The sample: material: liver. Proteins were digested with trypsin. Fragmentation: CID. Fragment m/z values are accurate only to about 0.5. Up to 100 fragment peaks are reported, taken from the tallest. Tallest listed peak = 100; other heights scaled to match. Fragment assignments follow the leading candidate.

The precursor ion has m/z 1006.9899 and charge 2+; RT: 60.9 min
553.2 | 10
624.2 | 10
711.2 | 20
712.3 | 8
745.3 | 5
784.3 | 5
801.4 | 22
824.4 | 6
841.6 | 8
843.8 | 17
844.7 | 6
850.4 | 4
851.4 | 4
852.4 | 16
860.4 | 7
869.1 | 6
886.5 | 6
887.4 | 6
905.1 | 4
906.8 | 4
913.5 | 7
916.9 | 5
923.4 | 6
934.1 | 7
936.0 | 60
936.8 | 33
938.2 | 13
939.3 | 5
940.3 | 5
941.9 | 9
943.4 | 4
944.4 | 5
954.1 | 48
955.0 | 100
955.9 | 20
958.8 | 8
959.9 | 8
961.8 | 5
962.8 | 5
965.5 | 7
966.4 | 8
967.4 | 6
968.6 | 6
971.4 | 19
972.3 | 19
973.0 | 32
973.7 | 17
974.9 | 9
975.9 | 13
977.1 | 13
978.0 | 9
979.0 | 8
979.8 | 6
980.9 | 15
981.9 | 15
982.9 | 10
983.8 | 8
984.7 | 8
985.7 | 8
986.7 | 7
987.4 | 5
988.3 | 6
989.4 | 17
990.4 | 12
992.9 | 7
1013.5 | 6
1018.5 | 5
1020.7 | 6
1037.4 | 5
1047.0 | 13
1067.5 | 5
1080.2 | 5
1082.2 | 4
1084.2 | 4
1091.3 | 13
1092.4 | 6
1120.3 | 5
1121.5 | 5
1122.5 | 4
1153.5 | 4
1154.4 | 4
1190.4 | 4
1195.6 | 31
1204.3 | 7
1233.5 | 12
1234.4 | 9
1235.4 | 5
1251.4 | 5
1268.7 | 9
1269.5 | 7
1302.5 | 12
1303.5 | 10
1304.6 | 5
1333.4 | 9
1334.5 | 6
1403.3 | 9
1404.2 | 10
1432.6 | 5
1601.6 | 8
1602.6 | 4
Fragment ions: 553.2: y4 | 624.2: y5 +A | 711.2: y6 +S | 824.4: y7 +L | 938.2: y8 +N | 1153.5: y10 +SQ | 1268.7: y11 +D | 745.3: b6 | 860.4: b7 +D | 1302.5: b11 | 1251.4: y11-NH3 | 712.3: y6 M+1 | 939.3: y8 M+1 | 1269.5: y11 M+1 | 1303.5: b11 M+1
Peptide matches: {"(cam)-LAQDFLDSQNLSAYNTR": "outside chance, 35%"}